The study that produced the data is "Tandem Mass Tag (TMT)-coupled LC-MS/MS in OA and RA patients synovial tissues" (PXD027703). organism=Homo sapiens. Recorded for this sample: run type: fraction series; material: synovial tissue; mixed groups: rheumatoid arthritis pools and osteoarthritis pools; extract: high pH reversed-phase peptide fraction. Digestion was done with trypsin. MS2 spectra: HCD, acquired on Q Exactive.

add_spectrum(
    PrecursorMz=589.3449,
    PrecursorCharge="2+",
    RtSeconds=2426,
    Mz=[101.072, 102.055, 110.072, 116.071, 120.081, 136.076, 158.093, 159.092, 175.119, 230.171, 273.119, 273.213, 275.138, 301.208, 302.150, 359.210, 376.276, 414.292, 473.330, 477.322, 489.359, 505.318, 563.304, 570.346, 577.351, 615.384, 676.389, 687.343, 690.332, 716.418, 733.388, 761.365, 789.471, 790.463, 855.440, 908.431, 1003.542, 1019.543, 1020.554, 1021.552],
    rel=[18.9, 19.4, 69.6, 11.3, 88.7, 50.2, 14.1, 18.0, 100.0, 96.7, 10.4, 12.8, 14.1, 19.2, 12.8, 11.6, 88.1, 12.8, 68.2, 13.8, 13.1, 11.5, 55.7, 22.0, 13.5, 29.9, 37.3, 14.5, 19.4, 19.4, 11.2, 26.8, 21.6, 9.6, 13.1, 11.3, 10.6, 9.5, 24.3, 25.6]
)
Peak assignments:
* 175.119 = y1 +R
* 615.384 = y5
* 301.208 = b1 +[TMT6plex]-A
* 563.304 = b3 +FD
* 676.389 = b4 +L
* 789.471 = b5 +I
* 158.093 = y1-NH3
* 273.119 = y2-NH3
* 273.213 = a1
* 120.081 = Imm-F
* 230.171 = cleaved tag
Top hit: [TMT6plex]-AFDLIVDR [99%]
Chemical formula: C51[13C]4H89N12[15N]O15; Calculated monoisotopic mass: 1176.6706 Da; Precursor mass error: +4.0 ppm; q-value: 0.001; Source protein: NADH dehydrogenase [ubiquinone] 1 beta subcomplex subunit 10 (NDUFB10, O96000); Measured neutral mass: 1176.675 Da; Residues the ladder does not order: F2-D3, V6-D7